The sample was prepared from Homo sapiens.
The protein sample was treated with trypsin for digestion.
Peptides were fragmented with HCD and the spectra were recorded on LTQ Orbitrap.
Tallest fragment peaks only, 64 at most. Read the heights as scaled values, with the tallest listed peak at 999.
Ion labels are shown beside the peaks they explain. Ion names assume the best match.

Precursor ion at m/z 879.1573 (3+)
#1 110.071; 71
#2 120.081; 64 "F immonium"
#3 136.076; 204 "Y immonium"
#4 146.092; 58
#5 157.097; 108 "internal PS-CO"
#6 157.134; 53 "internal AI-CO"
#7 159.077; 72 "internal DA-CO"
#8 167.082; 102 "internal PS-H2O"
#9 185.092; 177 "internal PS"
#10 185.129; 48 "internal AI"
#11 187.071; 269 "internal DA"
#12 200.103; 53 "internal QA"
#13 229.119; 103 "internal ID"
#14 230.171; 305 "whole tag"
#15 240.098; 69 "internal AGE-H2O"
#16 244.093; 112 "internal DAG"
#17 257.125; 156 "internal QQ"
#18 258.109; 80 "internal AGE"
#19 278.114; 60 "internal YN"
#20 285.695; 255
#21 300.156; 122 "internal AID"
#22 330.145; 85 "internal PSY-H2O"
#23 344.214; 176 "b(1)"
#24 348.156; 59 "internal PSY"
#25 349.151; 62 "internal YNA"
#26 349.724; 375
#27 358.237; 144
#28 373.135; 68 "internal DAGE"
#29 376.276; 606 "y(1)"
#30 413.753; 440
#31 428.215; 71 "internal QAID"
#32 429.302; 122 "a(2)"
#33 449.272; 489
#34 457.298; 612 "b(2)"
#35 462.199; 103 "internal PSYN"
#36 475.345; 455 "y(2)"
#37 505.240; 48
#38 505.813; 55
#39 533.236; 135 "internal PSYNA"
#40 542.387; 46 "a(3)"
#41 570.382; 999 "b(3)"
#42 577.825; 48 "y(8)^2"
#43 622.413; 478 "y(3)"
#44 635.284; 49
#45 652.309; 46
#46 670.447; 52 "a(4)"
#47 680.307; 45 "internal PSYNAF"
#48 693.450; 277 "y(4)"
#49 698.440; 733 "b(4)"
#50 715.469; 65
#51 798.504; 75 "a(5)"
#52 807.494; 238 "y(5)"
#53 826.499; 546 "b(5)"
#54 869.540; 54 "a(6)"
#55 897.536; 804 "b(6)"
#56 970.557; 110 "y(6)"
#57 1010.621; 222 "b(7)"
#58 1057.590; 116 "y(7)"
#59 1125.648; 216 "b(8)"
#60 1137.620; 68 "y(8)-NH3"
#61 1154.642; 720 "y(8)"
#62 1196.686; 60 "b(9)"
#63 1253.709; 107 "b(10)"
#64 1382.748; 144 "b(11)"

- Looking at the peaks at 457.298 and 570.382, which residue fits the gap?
  Gap of 113.084 observed, consistent with residue mass 113.084 for leucine or isoleucine (L/I).

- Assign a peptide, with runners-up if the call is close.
  (tmt)-NIIQQAIDAGEVPSYNAFVK(tmt)
Certainty: almost certain, 99%

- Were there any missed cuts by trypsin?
  Zero.

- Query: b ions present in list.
  b1, b2, b3, b4, b5, b6, b7, b8, b9, b10 and b11.

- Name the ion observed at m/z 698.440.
  m/z 698.440 is labelled b(4), which refers to the first 4 residues (NIIQ), charge 1+.